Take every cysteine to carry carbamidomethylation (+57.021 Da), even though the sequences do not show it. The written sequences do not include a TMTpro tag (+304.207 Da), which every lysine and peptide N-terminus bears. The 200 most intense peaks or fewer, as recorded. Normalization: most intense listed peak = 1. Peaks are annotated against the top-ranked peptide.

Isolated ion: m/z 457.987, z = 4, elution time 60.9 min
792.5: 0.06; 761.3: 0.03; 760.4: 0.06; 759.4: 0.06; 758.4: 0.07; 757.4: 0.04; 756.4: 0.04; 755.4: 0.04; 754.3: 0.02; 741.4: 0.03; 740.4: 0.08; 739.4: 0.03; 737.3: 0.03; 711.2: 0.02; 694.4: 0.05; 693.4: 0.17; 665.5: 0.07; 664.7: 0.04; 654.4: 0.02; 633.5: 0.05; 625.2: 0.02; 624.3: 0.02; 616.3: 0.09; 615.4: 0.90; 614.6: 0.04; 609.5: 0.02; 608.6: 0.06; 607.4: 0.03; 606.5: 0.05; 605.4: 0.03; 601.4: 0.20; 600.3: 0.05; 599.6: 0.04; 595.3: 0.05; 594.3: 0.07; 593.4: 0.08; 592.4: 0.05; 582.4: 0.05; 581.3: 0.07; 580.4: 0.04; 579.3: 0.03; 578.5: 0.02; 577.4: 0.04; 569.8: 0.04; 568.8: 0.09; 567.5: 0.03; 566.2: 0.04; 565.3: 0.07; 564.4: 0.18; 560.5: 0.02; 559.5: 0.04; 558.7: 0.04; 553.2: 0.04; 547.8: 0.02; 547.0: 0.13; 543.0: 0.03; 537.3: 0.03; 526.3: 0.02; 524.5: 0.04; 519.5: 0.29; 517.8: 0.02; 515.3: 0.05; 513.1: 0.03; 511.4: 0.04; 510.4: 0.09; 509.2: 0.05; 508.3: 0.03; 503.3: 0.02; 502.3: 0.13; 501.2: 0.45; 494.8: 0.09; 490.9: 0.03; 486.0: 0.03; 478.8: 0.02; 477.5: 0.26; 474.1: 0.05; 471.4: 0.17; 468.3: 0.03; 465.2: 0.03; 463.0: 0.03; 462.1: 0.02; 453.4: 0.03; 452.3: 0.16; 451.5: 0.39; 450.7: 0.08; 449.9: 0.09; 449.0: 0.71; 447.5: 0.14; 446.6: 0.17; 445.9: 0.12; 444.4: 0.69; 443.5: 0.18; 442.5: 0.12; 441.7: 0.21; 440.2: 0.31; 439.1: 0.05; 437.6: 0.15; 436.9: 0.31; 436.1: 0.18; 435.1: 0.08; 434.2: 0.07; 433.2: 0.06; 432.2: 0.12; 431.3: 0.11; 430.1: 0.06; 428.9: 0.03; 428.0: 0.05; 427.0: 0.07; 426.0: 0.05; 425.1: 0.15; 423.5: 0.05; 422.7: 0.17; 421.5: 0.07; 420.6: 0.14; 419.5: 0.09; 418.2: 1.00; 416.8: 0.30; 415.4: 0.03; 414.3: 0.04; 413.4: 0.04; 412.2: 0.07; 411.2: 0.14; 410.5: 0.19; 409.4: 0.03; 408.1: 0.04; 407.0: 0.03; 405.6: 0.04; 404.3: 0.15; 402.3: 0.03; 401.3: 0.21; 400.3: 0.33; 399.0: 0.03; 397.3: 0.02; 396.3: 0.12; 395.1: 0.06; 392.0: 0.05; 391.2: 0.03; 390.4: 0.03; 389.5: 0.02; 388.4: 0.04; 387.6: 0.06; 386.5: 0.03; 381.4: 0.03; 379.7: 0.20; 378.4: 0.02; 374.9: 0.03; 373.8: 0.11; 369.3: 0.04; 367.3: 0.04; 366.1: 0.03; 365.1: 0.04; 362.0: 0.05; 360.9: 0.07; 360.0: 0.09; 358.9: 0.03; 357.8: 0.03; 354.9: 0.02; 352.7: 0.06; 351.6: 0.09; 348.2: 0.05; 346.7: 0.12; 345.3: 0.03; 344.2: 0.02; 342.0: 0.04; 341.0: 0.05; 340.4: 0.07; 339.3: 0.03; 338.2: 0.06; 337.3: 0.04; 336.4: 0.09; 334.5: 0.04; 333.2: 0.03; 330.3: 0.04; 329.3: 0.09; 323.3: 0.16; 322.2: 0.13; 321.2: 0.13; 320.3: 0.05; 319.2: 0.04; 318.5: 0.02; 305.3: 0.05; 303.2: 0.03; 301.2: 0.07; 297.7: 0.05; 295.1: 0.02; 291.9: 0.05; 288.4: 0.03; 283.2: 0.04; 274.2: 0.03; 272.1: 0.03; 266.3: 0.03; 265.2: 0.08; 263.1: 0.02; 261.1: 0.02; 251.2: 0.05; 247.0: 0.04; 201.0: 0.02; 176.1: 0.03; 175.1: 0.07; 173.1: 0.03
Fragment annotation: y3+ 329.3, y4+ 400.3, b2-H2O+ 431.3, y5+ 501.2, y5+ M+1 502.3, y9++ 519.5, b7++ 547.0, b3+ 564.4, b3+ M+1 565.3, y10++ 568.8, b8++ 615.4, b4+ 693.4, b4+ M+1 694.4
Sequence: SGDEVHYHVTAGPR 99%
Elemental formula: C73[13C]7H122N22[15N]2O25
Calculated monoisotopic mass: 1827.9188 Da
Matched intensity: 17%
Bonds covered: 8 of 13
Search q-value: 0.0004
Protein match: Chondroitin sulfate proteoglycan 4 (CSPG4, Q6UVK1)
Species: Homo sapiens
Precursor neutral mass: 1827.919 Da
Residues the ladder does not order: S1-D3, H6-Y7, G12-R14

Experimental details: Species: Homo sapiens. For digestion, trypsin was used. Run on Orbitrap Fusion, fragmented with CID. Fragment masses are of low resolution, good to about 0.5 m/z.